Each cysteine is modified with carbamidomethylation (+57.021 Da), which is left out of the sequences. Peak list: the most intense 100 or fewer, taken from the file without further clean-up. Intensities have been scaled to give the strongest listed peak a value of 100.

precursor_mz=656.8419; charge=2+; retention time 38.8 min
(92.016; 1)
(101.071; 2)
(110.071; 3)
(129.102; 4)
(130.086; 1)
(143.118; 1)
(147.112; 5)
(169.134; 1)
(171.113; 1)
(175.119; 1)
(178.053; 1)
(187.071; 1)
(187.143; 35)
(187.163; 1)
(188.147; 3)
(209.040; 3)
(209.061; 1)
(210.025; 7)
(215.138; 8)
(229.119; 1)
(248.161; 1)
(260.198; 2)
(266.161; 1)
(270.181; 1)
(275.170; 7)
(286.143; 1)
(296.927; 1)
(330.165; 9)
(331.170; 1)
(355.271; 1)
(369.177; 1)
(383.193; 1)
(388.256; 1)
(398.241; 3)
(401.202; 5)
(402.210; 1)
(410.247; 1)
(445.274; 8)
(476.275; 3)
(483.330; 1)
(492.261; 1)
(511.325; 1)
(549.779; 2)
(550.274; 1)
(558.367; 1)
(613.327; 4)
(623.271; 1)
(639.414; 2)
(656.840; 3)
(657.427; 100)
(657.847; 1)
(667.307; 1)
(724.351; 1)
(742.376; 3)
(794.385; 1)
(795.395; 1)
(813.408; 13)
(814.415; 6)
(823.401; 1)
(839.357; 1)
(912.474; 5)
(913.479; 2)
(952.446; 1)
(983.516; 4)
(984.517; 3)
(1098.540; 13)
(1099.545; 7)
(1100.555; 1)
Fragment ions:
y1+: 147.112
y2+: 260.198
y4+: 476.275
y5+: 613.327
y6+: 742.376
y7+: 813.408
y8+: 912.474
y9+: 983.516
y9++: 492.261
y10+: 1098.540
y10++: 549.779
b2+: 215.138
b3+: 330.165
b4+: 401.202
y1-H2O+: 129.102
y1-NH3+: 130.086
y7-H2O+: 795.395
b4-H2O+: 383.193
a2+: 187.143
precursor++: 656.840
internal AV-CO: 143.118
internal AV: 171.113
internal DA: 187.071
internal LD: 229.119
imm. H: 110.071
a2+ isotope: 188.147
b3+ isotope: 331.170
y7+ isotope: 814.415
y8+ isotope: 913.479
y9+ isotope: 984.517
y10+ isotope: 1099.545
y10+ 2nd isotope: 1100.555
Proposed sequence: TLDAVAEHSELK
Probability correct: 99%
Runners-up: -
Chemical formula: C56H93N15O21; Calculated monoisotopic mass: 1311.6670 Da; Precursor error: +1.7 ppm; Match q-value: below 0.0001; Protein: Transaldolase (tal, A0A9R0NVB3); Residues: 299-310; Measured neutral mass: 1311.669 Da; Stretches of unproven order: T1-L2, S9-E10

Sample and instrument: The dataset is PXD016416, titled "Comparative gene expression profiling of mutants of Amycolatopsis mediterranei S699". organism=Amycolatopsis mediterranei S699. Sample details: material: cells. The sample was digested using trypsin. The mass spectrometer used for acquisition was Q Exactive.